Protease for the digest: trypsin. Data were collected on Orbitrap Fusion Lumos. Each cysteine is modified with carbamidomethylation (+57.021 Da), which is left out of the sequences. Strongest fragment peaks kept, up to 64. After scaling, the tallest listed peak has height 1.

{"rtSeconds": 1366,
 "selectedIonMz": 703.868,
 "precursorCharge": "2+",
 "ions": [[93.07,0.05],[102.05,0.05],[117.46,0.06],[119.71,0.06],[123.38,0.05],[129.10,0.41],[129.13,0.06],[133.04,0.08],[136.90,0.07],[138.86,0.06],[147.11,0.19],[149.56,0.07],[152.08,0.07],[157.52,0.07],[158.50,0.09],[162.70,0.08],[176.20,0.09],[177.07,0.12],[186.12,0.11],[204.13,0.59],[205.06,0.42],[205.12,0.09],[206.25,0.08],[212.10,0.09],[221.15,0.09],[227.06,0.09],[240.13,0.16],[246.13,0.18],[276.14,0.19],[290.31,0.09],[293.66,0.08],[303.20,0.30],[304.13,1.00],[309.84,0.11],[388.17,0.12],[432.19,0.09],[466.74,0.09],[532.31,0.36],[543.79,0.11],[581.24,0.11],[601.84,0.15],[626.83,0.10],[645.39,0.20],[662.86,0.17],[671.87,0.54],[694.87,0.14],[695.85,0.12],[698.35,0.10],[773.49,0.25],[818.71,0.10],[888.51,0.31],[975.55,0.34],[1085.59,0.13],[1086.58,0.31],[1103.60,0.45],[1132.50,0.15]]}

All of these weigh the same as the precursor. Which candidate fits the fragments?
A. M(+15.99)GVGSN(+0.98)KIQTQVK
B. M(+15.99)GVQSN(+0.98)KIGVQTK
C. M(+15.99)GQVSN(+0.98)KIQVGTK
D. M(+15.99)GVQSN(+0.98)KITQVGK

D, that is, M(+15.99)GVQSN(+0.98)KITQVGK. b and y ions that find a matching peak: 5 for A, 11 for B, 9 for C and 13 for D.

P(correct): 99%
Assigned peaks:
* 147.11 = y1
* 204.13 = y2
* 303.20 = y3
* 532.31 = y5
* 645.39 = y6
* 773.49 = y7
* 888.51 = y8
* 975.55 = y9
* 1103.60 = y10
* 601.84 = y11++
* 205.06 = b2
* 304.13 = b3
* 432.19 = b4
* 129.10 = y1-H2O
* 186.12 = y2-H2O
* 1085.59 = y10-H2O
* 1086.58 = y10-NH3
* 543.79 = y10-NH3++
* 240.13 = b3-CH4SO
* 177.07 = a2
* 276.14 = a3
* 671.87 = precursor-CH4SO++
* 694.87 = precursor-H2O++